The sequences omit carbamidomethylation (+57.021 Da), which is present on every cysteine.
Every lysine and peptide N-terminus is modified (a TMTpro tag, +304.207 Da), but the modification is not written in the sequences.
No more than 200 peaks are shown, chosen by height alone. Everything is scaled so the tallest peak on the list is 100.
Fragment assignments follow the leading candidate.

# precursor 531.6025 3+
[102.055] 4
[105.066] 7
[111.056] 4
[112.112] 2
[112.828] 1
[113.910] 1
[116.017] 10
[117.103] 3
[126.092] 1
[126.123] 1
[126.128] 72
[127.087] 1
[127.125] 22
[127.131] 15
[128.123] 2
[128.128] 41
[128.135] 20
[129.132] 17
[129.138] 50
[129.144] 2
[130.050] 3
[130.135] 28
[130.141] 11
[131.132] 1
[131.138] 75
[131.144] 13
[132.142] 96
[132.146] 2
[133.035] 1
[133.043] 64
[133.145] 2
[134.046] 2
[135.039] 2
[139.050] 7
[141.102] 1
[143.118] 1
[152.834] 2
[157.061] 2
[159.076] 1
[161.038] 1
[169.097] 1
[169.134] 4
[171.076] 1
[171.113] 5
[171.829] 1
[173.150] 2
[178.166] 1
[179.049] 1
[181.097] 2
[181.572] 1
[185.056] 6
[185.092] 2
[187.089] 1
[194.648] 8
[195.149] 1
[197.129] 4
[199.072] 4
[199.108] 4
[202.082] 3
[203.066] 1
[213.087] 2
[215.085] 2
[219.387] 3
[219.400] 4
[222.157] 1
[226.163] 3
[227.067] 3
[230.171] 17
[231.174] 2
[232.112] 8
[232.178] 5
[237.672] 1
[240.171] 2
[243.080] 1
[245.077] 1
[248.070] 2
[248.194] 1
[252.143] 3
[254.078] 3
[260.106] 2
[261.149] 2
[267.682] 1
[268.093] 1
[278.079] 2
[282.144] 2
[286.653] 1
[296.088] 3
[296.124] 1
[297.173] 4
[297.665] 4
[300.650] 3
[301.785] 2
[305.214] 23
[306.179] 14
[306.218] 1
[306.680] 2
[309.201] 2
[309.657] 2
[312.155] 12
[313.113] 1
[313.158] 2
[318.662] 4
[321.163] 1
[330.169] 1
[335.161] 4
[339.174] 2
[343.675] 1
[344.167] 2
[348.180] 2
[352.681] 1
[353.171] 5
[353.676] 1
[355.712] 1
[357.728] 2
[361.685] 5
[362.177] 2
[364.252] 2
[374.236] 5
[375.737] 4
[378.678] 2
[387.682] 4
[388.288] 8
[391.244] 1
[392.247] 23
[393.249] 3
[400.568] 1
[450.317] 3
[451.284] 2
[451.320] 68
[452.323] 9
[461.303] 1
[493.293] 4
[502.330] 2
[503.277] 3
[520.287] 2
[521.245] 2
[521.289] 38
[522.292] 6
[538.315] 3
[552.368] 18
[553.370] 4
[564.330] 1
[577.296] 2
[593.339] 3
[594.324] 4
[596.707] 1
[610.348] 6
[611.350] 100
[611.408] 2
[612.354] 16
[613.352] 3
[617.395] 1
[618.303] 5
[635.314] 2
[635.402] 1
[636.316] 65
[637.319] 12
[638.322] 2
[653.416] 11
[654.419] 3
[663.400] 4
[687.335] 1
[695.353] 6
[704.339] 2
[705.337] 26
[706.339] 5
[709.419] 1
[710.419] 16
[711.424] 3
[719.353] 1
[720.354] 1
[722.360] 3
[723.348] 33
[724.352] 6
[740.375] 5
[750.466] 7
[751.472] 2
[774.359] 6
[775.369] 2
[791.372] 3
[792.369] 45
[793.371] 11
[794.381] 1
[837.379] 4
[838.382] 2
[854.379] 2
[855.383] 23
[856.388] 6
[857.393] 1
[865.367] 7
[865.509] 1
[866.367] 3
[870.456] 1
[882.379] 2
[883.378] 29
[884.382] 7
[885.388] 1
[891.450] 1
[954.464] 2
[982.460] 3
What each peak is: imm(E) at 102.055, reporter at 126.123, reporter at 126.128, reporter at 127.125, reporter at 127.131, reporter at 128.123, reporter at 128.128, reporter at 128.135, reporter at 129.132, reporter at 129.138, reporter at 129.144, reporter at 130.135, reporter at 130.141, reporter at 131.132, reporter at 131.138, reporter at 131.144, reporter at 132.142, reporter at 132.146, imm(C(cam)) at 133.043, reporter at 133.145, imm(C(cam)) M+1 at 134.046, int DS-H2O at 185.056, int DS at 203.066, y1++ at 226.163, int ED-H2O at 227.067, int CV-CO at 232.112, int ED at 245.077, int SC at 248.070, int CV at 260.106, y2-NH3++ at 297.665, cleaved tag at 305.214, y2++ at 306.179, cleaved tag M+1 at 306.218, y2++ M+1 at 306.680, y3++ at 355.712, a1 at 364.252, b1 at 392.247, b1 M+1 at 393.249, y1 at 451.320, y1 M+1 at 452.323, a2 at 493.293, b2-H2O at 503.277, b2 at 521.289, b2 M+1 at 522.292, y2-H2O at 593.339, y2-NH3 at 594.324, y2 at 611.350, y2 M+1 at 612.354, y2 M+2 at 613.352, b3-H2O at 618.303, b3 at 636.316, b3 M+1 at 637.319, b3 M+2 at 638.322, a4 at 695.353, b4-H2O at 705.337, b4-H2O M+1 at 706.339, y3 at 710.419, y3 M+1 at 711.424, b4 at 723.348, b4 M+1 at 724.352, a5 at 855.383, a5 M+1 at 856.388, a5 M+2 at 857.393, b5-H2O at 865.367, b5-H2O M+1 at 866.367, y4 at 870.456, b5 at 883.378, b5 M+1 at 884.382, b5 M+2 at 885.388
Hits:
1) SEDSCVCK	0.99
Mods: only the fixed ones
Formula: C52[13C]14H111N13[15N]4O23S2
Calculated mass: 1591.7831 Da
Matched intensity: 73%
Measured neutral mass: 1591.786 Da
Order not shown by the fragments: none

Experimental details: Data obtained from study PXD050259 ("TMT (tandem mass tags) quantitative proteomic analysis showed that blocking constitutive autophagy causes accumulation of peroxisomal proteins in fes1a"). Sample organism: Arabidopsis thaliana. Experimental condition: material: seedlings; medium: MS solid medium. Digestion was done with trypsin. The peptide ions were fragmented by HCD; the mass spectrometer was Q Exactive HF.